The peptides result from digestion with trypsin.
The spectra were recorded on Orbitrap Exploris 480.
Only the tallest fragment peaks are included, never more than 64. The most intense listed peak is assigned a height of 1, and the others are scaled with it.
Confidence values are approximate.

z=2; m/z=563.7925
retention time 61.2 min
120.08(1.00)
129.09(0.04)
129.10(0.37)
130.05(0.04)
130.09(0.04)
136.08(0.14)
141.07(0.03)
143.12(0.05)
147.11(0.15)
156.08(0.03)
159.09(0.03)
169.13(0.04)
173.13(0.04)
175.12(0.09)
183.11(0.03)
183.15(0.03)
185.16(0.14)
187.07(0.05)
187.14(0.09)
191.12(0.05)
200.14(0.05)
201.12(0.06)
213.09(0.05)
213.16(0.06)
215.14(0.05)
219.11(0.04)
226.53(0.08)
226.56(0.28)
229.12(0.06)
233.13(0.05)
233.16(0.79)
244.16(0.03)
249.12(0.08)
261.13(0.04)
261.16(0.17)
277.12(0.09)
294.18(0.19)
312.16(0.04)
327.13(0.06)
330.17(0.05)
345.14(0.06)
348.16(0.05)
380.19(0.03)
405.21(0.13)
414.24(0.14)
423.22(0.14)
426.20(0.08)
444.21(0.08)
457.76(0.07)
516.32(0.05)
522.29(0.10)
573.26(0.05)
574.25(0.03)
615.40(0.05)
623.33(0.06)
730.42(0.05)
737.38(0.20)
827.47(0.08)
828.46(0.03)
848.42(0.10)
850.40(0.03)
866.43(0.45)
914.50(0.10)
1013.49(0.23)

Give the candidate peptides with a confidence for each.
LFENTVEFK
Probability: 99%

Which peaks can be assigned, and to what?
m/z 120.08: imm. F
m/z 233.16: a2
m/z 866.43: y7
m/z 129.10: y1-H2O
m/z 1013.49: y8
m/z 737.38: y6
m/z 294.18: y2
m/z 261.16: b2
m/z 147.11: y1
m/z 423.22: y3
m/z 405.21: y3-H2O
m/z 522.29: y4
m/z 848.42: y7-H2O
m/z 277.12: int. FE
m/z 249.12: int. FE-CO
m/z 444.21: int. ENTV
m/z 623.33: y5
m/z 229.12: int. VE
m/z 327.13: int. ENT-H2O
m/z 345.14: int. ENT
m/z 201.12: int. TV
m/z 330.17: int. TVE
m/z 173.13: int. TV-CO
m/z 130.09: y1-NH3
m/z 312.16: int. TVE-H2O
m/z 183.11: int. TV-H2O

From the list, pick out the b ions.
b2.

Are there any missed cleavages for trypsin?
No missed cleavages.